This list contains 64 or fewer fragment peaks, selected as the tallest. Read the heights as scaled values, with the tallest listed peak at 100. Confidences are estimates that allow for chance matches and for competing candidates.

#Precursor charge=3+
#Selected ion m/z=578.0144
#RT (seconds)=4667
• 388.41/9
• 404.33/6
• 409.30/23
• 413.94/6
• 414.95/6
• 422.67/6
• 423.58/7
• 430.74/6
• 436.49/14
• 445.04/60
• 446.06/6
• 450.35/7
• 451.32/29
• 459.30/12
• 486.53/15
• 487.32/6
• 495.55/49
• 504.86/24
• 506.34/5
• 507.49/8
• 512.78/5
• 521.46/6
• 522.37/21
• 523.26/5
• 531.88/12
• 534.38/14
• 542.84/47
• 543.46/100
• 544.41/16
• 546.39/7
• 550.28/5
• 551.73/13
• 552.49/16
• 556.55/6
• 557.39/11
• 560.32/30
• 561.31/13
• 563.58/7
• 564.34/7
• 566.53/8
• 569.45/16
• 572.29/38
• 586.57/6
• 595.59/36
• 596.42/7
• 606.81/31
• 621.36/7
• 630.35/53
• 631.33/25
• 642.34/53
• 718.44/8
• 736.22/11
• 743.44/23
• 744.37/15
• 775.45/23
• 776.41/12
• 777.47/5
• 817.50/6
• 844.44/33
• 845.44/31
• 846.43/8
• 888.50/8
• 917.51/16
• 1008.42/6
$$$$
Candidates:
1) (+304.21)-VSIGNITLSPAISR, very strong
Mods: a TMTpro tag on the N-terminus
Chemical formula: C70[13C]7H135N19[15N]2O23
Monoisotopic mass: 1731.0215 Da
Intensity explained: 47%
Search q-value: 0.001
Organism: Homo sapiens
Assignments: y5+ 543.46, y6+ 630.35, y7+ 743.44, y8+ 844.44, y8++ 422.67, y12++ 621.36, b1+ 404.33, b5+ 775.45, b5++ 388.41, b6+ 888.50, b7++ 495.55, b8++ 551.73, b9++ 595.59, b12++ 736.22, b7-H2O++ 486.53, b8-H2O++ 542.84, p-H2O+++ 572.29, y5+ isotope 544.41, y6+ isotope 631.33, b5+ isotope 776.41

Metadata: The material is from Homo sapiens. The sample: strain: neuroblastoma cell line expressing inducible ALK-BirA*; material: cells; extract: streptavidin pull-down of biotinylated proteins. Proteolysis: trypsin. Fragmentation by CID; spectra measured on Orbitrap Fusion Lumos. Fragment m/z values are accurate only to about 0.5.